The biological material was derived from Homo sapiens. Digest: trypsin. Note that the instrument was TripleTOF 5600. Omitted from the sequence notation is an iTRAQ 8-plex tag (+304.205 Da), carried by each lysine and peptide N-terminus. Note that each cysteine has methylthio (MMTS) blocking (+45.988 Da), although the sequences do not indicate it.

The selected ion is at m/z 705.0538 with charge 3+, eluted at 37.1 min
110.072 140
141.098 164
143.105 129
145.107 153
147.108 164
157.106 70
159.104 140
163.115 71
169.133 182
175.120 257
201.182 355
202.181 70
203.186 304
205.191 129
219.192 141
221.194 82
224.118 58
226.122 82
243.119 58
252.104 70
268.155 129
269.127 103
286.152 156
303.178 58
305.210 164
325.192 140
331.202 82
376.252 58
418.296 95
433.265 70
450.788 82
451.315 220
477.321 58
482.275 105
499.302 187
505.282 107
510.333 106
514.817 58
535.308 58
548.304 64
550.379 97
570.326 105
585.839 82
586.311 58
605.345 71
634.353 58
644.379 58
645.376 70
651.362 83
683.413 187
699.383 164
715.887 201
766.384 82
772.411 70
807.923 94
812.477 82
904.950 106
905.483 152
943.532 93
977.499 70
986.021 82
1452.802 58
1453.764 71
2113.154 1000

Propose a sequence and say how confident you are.
1) AERPGLQNMELAPVQR 0.99

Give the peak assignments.
2113.154 = precursor, 175.120 = y1, 715.887 = b10^2, 499.302 = y4, 683.413 = y6, 699.383 = precursor-NH3^3, 286.152 = y2-NH3, 325.192 = internal-PVQ, 482.275 = y4-NH3, 570.326 = y5, 807.923 = b12^2, 651.362 = b9^2, 812.477 = y7, 331.202 = b3^2, 585.839 = b8^2, 772.411 = b11^2, 303.178 = y2, 376.252 = b1, 644.379 = b3-NH3

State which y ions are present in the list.
y1, y2, y4, y5, y6 and y7.

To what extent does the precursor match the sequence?
The m/z calculates to 705.0545, so the error is -1.0 ppm.

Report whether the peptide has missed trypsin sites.
None present.

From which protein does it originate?
LLGL scribble cell polarity complex component 2 (LLGL2, Q6P1M3), residues 683 to 698.